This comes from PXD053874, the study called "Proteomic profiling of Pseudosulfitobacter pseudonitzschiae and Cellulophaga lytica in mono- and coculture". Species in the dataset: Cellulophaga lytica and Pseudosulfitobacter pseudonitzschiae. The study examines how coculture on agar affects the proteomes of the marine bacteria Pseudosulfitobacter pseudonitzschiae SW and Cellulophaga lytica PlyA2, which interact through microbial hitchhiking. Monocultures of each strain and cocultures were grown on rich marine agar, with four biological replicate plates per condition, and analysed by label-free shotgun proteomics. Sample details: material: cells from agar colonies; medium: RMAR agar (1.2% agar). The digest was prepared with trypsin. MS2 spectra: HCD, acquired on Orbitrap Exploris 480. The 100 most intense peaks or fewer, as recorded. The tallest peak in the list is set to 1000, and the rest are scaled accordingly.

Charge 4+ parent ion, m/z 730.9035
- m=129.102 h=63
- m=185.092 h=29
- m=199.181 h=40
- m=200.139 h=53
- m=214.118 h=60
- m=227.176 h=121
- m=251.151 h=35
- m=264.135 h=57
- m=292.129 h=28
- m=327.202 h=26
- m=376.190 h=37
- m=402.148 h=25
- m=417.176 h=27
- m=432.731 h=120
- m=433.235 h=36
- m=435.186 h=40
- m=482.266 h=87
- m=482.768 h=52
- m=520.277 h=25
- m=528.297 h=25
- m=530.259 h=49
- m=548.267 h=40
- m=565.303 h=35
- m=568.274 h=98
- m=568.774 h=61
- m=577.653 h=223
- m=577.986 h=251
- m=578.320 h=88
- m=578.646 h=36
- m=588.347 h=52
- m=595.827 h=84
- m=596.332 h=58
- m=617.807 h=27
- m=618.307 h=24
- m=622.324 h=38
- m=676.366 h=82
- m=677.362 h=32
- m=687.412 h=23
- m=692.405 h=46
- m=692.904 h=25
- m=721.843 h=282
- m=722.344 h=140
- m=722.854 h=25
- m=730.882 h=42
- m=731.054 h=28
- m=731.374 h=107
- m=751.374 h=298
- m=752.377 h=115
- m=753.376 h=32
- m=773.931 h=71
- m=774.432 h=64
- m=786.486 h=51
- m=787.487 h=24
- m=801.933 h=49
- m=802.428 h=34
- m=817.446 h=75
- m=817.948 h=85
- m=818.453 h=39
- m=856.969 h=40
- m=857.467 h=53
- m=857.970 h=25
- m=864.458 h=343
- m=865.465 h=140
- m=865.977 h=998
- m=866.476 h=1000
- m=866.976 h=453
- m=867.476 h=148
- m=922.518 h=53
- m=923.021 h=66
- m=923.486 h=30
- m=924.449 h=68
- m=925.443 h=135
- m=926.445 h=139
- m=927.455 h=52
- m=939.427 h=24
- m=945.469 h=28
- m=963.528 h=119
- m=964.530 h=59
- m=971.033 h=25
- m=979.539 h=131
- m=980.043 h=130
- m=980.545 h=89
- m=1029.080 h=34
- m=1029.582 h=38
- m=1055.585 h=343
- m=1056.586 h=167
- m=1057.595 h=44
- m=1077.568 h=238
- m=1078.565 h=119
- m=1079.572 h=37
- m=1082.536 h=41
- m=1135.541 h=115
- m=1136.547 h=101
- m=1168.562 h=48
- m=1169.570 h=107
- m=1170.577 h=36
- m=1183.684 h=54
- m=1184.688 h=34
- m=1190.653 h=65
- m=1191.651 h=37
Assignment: HITVNGELVNIPSYSLKPGDVVGVREK (prob. 0.99)
Formula: C130H214N36O40
Theoretical neutral mass: 2919.5818 Da
Precursor error: +1.1 ppm
Share of listed intensity explained: 76%
Cleavages seen: 16 of 26
Protein: Small ribosomal subunit protein uS4 (rpsD, F0RF17)
Residues: 119-145
Protein's organism: Cellulophaga lytica
Measured neutral mass: 2919.585 Da
Assignments: 129.102: y1-H2O | 185.092: int(PS) | 214.118: int(VN) | 251.151: b2 | 327.202: int(LVN) | 376.190: b7^2 | 432.731: b8^2 | 433.235: b8^2 13C | 435.186: int(PSYS) | 482.266: b9^2 | 482.768: b9^2 13C | 528.297: y10^2 | 565.303: b5 | 577.653: y16^3 | 577.986: y16^3 13C | 578.320: y16^3 13C2 | 588.347: y5 | 595.827: b11^2 | 596.332: b11^2 13C | 622.324: b6 | 676.366: int(PSYSLK) | 687.412: y6 | 692.405: y13^2 | 692.904: y13^2 13C | 751.374: b7 | 752.377: b7 13C | 753.376: b7 13C2 | 773.931: y14^2 | 774.432: y14^2 13C | 786.486: y7 | 787.487: y7 13C | 817.446: y15^2 | 817.948: y15^2 13C | 818.453: y15^2 13C2 | 856.969: y16-H2O^2 | 857.467: y16-NH3^2 | 857.970: y16-NH3^2 13C | 864.458: b8 | 865.465: b8 13C | 865.977: y16^2 | 866.476: y16^2 13C | 866.976: y16^2 13C2 | 867.476: y16^2 13C3 | 922.518: y17^2 | 923.021: y17^2 13C | 963.528: b9 | 964.530: b9 13C | 971.033: y18-NH3^2 | 979.539: y18^2 | 980.043: y18^2 13C | 980.545: y18^2 13C2 | 1029.080: y19^2 | 1029.582: y19^2 13C | 1055.585: y10 | 1056.586: y10 13C | 1057.595: y10 13C2 | 1077.568: b10 | 1078.565: b10 13C | 1079.572: b10 13C2 | 1183.684: y11 | 1184.688: y11 13C | 1190.653: b11 | 1191.651: b11 13C